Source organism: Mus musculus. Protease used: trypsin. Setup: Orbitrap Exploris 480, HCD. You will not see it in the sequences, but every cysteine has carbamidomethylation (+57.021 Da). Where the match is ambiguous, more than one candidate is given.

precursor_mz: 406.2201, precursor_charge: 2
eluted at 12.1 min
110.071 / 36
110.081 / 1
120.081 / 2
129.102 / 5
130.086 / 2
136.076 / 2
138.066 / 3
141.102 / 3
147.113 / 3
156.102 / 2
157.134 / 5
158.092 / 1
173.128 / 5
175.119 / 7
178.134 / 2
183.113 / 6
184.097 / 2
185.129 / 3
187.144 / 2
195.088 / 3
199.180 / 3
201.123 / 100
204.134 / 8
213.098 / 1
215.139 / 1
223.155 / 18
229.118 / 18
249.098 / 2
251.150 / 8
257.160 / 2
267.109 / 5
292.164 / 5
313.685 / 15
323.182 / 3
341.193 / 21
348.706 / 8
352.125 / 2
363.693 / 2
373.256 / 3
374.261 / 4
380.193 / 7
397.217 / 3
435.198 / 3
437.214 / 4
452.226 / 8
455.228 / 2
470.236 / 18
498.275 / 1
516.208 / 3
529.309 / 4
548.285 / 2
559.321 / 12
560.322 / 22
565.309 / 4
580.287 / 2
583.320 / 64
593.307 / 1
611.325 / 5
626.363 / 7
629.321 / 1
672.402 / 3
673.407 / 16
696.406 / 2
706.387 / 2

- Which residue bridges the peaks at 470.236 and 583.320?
  The separation is 113.084, consistent with leucine or isoleucine (L/I) at residue mass 113.084.

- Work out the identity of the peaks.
  y1 (147.113), y2 (204.134), y3 (341.193), y4 (470.236), y5 (583.320), y5²⁺ (292.164), y6 (696.406), y6²⁺ (348.706), b2 (229.118), y1-H2O (129.102), y1-NH3 (130.086), y3-H2O (323.182), y4-H2O (452.226), y5-H2O (565.309), a2 (201.123), precursor-H2O²⁺ (397.217), internal HG (195.088), internal EH-H2O (249.098), internal EH (267.109), internal LEH (380.193), internal LEHG (437.214), imm. H (110.071)

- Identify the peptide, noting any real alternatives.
  - DLLEHGK (confident, 99%)